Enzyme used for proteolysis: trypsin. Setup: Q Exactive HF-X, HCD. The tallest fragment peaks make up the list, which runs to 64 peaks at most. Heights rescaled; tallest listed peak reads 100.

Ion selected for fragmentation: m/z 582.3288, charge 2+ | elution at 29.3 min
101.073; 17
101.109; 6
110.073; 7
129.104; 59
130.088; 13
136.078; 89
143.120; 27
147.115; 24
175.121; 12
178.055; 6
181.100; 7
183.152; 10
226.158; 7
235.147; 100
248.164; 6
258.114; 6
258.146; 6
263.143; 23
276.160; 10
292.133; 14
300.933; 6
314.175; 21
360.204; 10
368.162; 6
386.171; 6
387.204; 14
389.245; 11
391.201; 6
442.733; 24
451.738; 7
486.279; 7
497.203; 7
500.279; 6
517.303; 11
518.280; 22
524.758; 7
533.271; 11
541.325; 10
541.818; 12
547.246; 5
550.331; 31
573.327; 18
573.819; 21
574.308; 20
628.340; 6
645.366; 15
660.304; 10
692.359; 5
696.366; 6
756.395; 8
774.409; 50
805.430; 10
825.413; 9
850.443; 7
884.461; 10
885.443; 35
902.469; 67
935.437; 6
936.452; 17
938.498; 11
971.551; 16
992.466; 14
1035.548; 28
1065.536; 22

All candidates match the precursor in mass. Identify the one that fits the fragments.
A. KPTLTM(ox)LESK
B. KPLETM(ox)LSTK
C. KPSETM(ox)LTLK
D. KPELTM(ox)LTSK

B; KPLETM(ox)LSTK. Matched b and y fragment ions: 6 for A, 8 for B, 5 for C and 6 for D.

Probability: 99%
Peak assignments:
y1 147.12
y2 248.16
y6 696.37
y7 825.41
y8 938.50
y9 1035.55
y9 2+ 518.28
b2 226.16
y1-H2O 129.10
y1-NH3 130.09
y9-CH4SO 971.55
y9-CH4SO 2+ 486.28
a1 101.11
precursor-CH4SO 2+ 550.33
precursor-H2O 2+ 573.33
precursor-NH3 2+ 573.82